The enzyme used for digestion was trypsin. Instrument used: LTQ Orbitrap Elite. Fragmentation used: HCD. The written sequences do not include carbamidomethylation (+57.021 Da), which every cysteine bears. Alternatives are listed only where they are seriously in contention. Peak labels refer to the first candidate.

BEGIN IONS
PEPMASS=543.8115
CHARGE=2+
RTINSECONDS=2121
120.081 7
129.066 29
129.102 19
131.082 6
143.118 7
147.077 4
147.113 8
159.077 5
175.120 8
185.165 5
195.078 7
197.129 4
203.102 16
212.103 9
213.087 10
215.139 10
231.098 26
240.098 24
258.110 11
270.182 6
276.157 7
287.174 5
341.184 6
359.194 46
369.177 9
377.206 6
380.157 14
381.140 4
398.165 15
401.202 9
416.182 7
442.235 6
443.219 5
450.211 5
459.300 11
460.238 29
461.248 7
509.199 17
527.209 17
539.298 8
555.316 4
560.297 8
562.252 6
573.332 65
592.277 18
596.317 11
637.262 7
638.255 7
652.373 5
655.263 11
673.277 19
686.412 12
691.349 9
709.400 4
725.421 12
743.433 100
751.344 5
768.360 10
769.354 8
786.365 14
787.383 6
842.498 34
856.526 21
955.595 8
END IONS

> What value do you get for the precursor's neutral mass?
With 1.00728 as the proton mass, (m/z − 1.00728) × 2 = 1085.608 Da.

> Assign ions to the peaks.
175.120 (y1), 203.102 (a2), 213.087 (b2-H2O), 231.098 (b2), 287.174 (y5++), 401.202 (b4), 555.316 (y5-H2O), 573.332 (y5), 686.412 (y6), 725.421 (y7-H2O), 743.433 (y7), 856.526 (y8)

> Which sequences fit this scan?
TELGIPTSIR - almost certain

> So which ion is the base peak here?
The signal at m/z 743.433 is annotated y7: the last 7 residues (GIPTSIR), charge 1+.

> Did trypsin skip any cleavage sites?
No missed cleavages.